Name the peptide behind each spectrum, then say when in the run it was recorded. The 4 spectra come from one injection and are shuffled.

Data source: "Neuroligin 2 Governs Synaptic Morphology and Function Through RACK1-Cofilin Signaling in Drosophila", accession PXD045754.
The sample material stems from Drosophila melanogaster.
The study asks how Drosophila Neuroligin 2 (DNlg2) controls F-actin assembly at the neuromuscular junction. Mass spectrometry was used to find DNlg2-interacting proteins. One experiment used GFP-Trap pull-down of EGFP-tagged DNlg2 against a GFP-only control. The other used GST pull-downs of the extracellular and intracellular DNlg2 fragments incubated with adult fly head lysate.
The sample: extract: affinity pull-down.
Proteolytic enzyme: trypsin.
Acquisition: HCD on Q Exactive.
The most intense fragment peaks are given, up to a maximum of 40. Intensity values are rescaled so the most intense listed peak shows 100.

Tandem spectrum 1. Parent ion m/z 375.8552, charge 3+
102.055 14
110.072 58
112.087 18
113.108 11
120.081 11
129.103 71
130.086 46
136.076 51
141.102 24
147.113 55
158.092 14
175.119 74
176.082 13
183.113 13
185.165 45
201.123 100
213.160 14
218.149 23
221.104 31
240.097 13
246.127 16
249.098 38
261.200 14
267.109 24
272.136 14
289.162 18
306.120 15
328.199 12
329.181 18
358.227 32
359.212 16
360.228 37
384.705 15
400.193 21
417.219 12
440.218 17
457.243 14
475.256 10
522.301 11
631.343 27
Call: DLEHGVEQAK
Reliability: 0.99
Fragment matches: 201.123 (a2) | 129.103 (y1-H2O) | 110.072 (H immonium) | 147.113 (y1) | 130.086 (y1-NH3) | 631.343 (y6) | 218.149 (y2) | 329.181 (y3-NH3) | 440.218 (y8-H2O^2+) | 384.705 (y7^2+) | 102.055 (E immonium) | 457.243 (y4-H2O) | 328.199 (y3-H2O) | 475.256 (y4)
Retention time: 21.7 min

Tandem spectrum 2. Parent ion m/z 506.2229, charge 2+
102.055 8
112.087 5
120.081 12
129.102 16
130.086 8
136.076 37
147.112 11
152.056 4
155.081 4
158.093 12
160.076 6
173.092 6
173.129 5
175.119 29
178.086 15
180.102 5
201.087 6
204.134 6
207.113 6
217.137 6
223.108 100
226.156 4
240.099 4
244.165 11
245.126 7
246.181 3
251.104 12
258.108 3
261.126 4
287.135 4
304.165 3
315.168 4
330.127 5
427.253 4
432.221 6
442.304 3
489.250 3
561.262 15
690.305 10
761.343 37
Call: SYAEEQER
Reliability: 0.99
Fragment matches: 223.108 (a2) | 136.076 (Y immonium) | 761.343 (y6) | 175.119 (y1) | 561.262 (y4) | 251.104 (b2) | 158.093 (y1-NH3) | 690.305 (y5) | 102.055 (E immonium) | 432.221 (y3) | 173.092 (AE-CO internal) | 201.087 (AE internal) | 112.087 (R-NH3 immonium) | 330.127 (AEE internal) | 287.135 (y2-NH3) | 240.099 (EQ-H2O internal) | 304.165 (y2) | 258.108 (EQ internal)
Retention time: 13.0 min

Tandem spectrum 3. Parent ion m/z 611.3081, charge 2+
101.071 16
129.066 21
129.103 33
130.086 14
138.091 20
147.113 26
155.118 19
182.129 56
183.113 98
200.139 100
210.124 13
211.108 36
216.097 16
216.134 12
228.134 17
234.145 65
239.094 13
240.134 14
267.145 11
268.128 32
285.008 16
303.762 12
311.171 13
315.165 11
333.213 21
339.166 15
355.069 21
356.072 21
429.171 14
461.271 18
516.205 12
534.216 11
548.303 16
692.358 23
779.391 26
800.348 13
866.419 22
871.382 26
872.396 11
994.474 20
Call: QVGASSGSSGAVSK
Reliability: 0.99
Fragment matches: 200.139 (a2) | 234.145 (y2) | 211.108 (b2-NH3) | 129.103 (y1-H2O) | 268.128 (b3-NH3) | 871.382 (b11-H2O) | 779.391 (y9) | 147.113 (y1) | 692.358 (y8) | 866.419 (y10) | 333.213 (y3) | 129.066 (GA internal) | 994.474 (y12) | 461.271 (y5) | 228.134 (b2) | 101.071 (a1) | 216.097 (GAS internal) | 548.303 (y6) | 339.166 (b4-NH3) | 130.086 (y1-NH3) | 210.124 (b2-H2O) | 800.348 (b10-H2O) | 216.134 (y2-H2O) | 267.145 (b3-H2O) | 315.165 (VGAS internal)
Retention time: 10.9 min

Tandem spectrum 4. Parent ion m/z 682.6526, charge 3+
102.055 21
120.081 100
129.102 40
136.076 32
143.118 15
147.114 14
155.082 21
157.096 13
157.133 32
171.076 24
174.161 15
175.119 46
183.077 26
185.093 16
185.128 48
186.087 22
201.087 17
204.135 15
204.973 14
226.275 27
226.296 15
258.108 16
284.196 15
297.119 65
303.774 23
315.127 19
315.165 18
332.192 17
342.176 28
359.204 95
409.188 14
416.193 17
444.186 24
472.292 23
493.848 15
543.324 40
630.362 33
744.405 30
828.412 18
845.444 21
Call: EANFFESTSSTTNSALPSR
Reliability: 0.99
Fragment matches: 120.081 (F immonium) | 359.204 (y3) | 297.119 (b3-H2O) | 185.128 (AL internal) | 175.119 (y1) | 543.324 (y5) | 630.362 (y6) | 157.133 (AL-CO internal) | 744.405 (y7) | 342.176 (y3-NH3) | 183.077 (b2-H2O) | 444.186 (b4-H2O) | 472.292 (y4) | 186.087 (AN internal) | 845.444 (y8) | 102.055 (a1) | 315.127 (b3) | 828.412 (y8-NH3) | 201.087 (b2) | 185.093 (PS internal) | 409.188 (NFF internal) | 157.096 (PS-CO internal)
Retention time: 46.1 min